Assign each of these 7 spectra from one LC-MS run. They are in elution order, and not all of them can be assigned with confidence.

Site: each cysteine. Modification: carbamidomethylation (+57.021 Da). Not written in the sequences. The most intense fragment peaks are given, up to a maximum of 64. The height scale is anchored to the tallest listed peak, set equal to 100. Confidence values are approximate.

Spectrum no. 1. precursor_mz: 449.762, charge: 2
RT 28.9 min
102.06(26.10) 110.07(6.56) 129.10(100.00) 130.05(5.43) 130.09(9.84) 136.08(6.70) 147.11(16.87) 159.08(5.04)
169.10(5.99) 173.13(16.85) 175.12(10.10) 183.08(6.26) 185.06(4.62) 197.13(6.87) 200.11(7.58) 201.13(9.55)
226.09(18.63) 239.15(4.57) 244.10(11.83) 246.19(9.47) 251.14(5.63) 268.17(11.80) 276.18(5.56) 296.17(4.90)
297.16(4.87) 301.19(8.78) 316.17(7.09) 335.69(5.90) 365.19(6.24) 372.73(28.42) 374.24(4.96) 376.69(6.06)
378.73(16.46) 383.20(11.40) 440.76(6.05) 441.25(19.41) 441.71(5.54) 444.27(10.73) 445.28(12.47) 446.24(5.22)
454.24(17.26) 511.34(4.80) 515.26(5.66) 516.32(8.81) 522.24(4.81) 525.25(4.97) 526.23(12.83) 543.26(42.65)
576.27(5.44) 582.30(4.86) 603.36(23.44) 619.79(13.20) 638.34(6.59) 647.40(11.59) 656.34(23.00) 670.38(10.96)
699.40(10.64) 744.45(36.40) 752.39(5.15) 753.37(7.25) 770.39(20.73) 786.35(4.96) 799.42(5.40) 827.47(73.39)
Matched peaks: none made
Best match: unassigned

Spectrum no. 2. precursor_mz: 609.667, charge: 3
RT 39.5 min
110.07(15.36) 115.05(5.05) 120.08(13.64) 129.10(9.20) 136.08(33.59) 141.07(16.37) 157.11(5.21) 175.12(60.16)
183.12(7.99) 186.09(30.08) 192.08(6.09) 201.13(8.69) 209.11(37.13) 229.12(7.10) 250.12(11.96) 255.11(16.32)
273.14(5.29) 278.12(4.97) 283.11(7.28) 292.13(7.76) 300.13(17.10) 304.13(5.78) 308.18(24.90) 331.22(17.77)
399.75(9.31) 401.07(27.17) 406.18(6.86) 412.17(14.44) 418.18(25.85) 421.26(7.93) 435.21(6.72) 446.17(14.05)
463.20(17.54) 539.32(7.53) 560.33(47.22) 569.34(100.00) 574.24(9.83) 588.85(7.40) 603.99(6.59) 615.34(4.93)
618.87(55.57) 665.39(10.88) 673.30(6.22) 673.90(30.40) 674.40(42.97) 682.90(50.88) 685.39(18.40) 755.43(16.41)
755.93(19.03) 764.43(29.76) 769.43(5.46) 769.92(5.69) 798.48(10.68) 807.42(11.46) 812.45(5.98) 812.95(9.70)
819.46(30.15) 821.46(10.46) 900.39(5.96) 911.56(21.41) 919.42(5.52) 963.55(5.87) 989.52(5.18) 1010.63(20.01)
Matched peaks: y1 +R at 175.12; y2 +R at 331.22; y6 at 798.48; y6++ at 399.75; y9++ +PIE at 569.34; y10++ +V at 618.87; y11++ +Q at 682.90; y12++ +Y at 764.43; y13++ +N at 821.46; b2 +GG at 115.05; b3 +A at 186.09; b4 +N at 300.13; b5 +Y at 463.20; y1-H2O at 157.11; y9-H2O++ at 560.33; y11-H2O++ at 673.90; y12-H2O++ at 755.43; y12-NH3++ at 755.93; y13-H2O++ at 812.45; y13-NH3++ at 812.95; b4-NH3 at 283.11; b5-NH3 at 446.17; b6-NH3 at 574.24; b7-NH3 at 673.30; a5 at 435.21; parent-NH3+++ at 603.99; int(EV-CO) at 201.13; int(EV) at 229.12; int(NY-CO) at 250.12; int(NY) at 278.12; int(YQ) at 292.13; int(NYQ) at 406.18; imm Y at 136.08; y11-H2O++ isotope at 674.40
Best match: GGANYQVPIEVRPDRR
Assignment confidence: firm
Protein: Small ribosomal subunit protein uS7 (rpsG, A0A1D2LJ94)
Position in protein: 81-96
Species: Brochothrix thermosphacta
Cleavage: one end was not made by the enzyme

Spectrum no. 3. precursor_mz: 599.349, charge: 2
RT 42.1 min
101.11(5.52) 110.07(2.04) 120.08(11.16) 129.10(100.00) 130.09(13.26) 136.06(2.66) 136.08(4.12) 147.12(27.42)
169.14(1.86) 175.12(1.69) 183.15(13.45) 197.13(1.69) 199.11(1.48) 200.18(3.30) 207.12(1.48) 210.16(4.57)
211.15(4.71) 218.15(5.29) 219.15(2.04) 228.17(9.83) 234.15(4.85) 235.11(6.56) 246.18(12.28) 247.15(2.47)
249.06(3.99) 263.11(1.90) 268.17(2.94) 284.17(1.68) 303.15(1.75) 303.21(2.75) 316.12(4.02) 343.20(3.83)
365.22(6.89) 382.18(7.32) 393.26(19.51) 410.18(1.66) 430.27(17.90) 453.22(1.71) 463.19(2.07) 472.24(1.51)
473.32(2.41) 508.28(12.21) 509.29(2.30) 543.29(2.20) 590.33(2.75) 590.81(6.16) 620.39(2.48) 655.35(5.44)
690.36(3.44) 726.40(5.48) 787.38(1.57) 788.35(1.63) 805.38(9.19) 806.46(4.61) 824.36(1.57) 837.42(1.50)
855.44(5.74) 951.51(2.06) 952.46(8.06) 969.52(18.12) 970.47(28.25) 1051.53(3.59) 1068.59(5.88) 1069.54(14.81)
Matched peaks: y1 +K at 147.12; y2 +V at 246.18; y3 +G at 303.21; y5 +GL at 473.32; y6 +F at 620.39; y8 +GE at 806.46; y9 +Y at 969.52; y10 +V at 1068.59; b2 +KV at 228.17; b9 at 951.51; y1-H2O at 129.10; y1-NH3 at 130.09; b2-H2O at 210.16; b2-NH3 at 211.15; a1 at 101.11; a2 at 200.18; parent-NH3++ at 590.33; imm F at 120.08; imm Y at 136.08
Best match: KVYGEFGLGVK picked at isotope +1
Assignment confidence: firm

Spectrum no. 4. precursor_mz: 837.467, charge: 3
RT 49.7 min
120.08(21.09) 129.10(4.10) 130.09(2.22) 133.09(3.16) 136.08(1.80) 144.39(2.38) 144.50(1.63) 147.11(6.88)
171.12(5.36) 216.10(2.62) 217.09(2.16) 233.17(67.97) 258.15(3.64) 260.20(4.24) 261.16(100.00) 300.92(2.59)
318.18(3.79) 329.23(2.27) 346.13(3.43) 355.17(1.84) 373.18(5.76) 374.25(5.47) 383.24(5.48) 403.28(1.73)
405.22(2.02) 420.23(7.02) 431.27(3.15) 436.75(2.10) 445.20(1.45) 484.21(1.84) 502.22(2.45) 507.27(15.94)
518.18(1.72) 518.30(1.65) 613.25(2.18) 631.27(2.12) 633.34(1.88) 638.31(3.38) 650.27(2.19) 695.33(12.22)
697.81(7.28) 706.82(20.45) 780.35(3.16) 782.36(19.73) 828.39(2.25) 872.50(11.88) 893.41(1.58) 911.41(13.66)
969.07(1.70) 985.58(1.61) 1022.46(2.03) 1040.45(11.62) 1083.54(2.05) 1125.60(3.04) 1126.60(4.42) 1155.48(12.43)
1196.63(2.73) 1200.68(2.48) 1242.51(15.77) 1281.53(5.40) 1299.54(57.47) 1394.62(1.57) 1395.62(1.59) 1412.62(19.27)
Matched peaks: y1 +K at 147.11; y8 at 872.50; y8++ at 436.75; y9 +L at 985.58; y11 +SQ at 1200.68; y18++ at 969.07; b2 +SE at 217.09; b3 +E at 346.13; b4 +V at 445.20; b10 at 1083.54; b11 +L at 1196.63; y1-H2O at 129.10; y1-NH3 at 130.09; y3-NH3 at 329.23
Best match: SEEVQPAKDVLISQLPNLSDAKK picked at isotope +1
Assignment confidence: good
Protein: Class I SAM-dependent methyltransferase (BTBSAS_10280, A0A1D2LXR1)
Position in protein: 293-315
Species: Brochothrix thermosphacta

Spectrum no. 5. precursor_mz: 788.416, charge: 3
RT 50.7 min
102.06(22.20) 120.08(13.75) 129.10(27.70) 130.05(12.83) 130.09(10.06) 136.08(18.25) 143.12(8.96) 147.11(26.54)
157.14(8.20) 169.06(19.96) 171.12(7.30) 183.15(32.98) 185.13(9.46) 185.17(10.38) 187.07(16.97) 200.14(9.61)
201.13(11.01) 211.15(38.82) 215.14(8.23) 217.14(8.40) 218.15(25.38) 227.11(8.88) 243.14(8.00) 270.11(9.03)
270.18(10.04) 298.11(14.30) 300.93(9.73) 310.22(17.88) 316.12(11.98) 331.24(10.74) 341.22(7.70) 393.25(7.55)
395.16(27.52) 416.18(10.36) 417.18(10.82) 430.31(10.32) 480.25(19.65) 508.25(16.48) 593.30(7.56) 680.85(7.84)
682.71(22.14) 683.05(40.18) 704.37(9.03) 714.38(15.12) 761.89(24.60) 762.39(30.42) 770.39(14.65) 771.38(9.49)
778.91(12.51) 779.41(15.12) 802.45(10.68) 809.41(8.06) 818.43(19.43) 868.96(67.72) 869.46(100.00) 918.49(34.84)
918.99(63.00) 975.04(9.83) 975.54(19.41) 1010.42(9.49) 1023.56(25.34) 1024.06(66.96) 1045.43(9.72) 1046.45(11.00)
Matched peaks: y1 +K at 147.11; y2 +A at 218.15; y3 +I at 331.24; y4 +V at 430.31; y13++ at 761.89; y14++ +I at 818.43; y15++ +T at 868.96; y16++ +V at 918.49; y17++ +L at 975.04; y18++ +P at 1023.56; y18+++ at 682.71; b2 +EG at 187.07; b3 +E at 316.12; y1-H2O at 129.10; y1-NH3 at 130.09; y2-H2O at 200.14; y2-NH3 at 201.13; b2-H2O at 169.06; b3-H2O at 298.11; b4-H2O at 395.16; b5-H2O at 508.25; a1 at 102.06; int(PLV) at 310.22; imm Y at 136.08; y18+++ isotope at 683.05; y13++ isotope at 762.39; y15++ isotope at 869.46; y16++ isotope at 918.99; y17++ isotope at 975.54; y18++ isotope at 1024.06
Best match: EGEPLVTIYSNRENVDDVIAK picked at isotope +2
Assignment confidence: firm

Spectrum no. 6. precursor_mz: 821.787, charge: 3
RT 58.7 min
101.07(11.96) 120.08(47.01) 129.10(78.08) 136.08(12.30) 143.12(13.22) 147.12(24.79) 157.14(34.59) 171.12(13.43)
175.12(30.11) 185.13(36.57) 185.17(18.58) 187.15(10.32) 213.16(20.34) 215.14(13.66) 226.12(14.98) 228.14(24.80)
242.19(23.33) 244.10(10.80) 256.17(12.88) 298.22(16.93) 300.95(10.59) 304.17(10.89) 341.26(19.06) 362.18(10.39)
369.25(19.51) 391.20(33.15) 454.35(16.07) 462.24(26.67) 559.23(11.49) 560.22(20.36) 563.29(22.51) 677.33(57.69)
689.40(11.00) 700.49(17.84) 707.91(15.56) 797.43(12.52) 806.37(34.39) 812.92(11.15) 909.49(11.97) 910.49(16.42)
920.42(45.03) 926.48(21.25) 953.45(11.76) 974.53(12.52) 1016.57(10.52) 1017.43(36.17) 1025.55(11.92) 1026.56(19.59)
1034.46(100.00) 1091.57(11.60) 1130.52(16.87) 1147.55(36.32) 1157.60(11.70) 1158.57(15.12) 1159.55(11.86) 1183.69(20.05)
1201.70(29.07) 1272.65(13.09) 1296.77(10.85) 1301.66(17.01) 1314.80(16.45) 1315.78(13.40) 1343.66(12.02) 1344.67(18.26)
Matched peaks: y1 +R at 175.12; y2 +E at 304.17; y3 +S at 391.20; y4 +A at 462.24; y5 +T at 563.29; y6 +N at 677.33; y7 +E at 806.37; y8 +N at 920.42; y9 +N at 1034.46; y10 +L at 1147.55; b2 +IK at 242.19; b3 +V at 341.26; b4 +I at 454.35; b6 +FV at 700.49; b11 at 1201.70; b12 +L at 1314.80; y9-NH3 at 1017.43; y10-NH3 at 1130.52; y12-H2O at 1343.66; b11-H2O at 1183.69; b12-H2O at 1296.77; int(VI-CO) at 185.17; int(TL-CO) at 187.15; int(VI) at 213.16; int(TL) at 215.14; int(LN) at 228.14; int(NE) at 244.10; int(FVD) at 362.18; imm F at 120.08; y12-H2O isotope at 1344.67
Best match: IKVIFVDLDGTLLNNENTASER picked at isotope +2
Assignment confidence: firm

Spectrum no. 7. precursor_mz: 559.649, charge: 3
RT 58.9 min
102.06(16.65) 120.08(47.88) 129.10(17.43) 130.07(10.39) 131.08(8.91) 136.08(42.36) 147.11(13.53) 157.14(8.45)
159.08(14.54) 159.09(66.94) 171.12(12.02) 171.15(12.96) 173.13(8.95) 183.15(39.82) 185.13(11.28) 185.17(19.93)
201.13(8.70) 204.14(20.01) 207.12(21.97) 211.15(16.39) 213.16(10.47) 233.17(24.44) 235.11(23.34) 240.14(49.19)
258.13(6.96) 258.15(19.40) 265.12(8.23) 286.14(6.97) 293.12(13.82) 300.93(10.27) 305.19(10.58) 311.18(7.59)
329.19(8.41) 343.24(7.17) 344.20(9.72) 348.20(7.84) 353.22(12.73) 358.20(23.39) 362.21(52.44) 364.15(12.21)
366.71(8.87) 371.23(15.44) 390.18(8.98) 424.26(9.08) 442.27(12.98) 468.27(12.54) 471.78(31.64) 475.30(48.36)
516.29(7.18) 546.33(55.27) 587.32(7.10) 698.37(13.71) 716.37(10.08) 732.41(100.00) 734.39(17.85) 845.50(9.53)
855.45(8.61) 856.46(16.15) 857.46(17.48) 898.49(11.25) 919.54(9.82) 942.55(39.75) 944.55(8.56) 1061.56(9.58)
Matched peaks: y1 +K at 147.11; y2 +G at 204.14; y3 +T at 305.19; y4 +G at 362.21; y5 +I at 475.30; y6 +A at 546.33; y7 +W at 732.41; y7++ at 366.71; y8 +I at 845.50; y9 +P at 942.55; y9++ at 471.78; b2 +AS at 159.08; b3 +V at 258.15; b4 +I at 371.23; b5 +A at 442.27; b7 +YE at 734.39; y1-H2O at 129.10; y4-H2O at 344.20; y7-NH3++ at 358.20; b3-H2O at 240.14; b4-H2O at 353.22; b5-H2O at 424.26; b6-H2O at 587.32; b7-H2O at 716.37; a2 at 131.08; a4 at 343.24; int(IA-CO) at 157.14; int(IG) at 171.12; int(PI-CO) at 183.15; int(IA) at 185.13; int(VI-CO) at 185.17; int(AY-CO) at 207.12; int(PI) at 211.15; int(VI) at 213.16; int(AY) at 235.11; int(WA) at 258.13; int(YE-CO) at 265.12; int(YE) at 293.12; int(IGTG) at 329.19; int(IAY) at 348.20; int(AYE) at 364.15; int(PIWA) at 468.27; imm E at 102.06; imm Y at 136.08; imm W at 159.09
Best match: ASVIAYEPIWAIGTGK picked at isotope +1
Assignment confidence: firm
Protein: Triosephosphate isomerase (tpiA, A0A1D2K0X9)
Position in protein: 161-176
Species: Brochothrix thermosphacta

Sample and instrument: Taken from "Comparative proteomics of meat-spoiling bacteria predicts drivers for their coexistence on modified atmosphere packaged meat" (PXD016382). Sample conditions: material: bacterial cells; medium: meat simulation medium; time: exponential growth phase. The sample was digested using trypsin. Fragmentation was carried out by HCD, with Q Exactive HF-X as the instrument.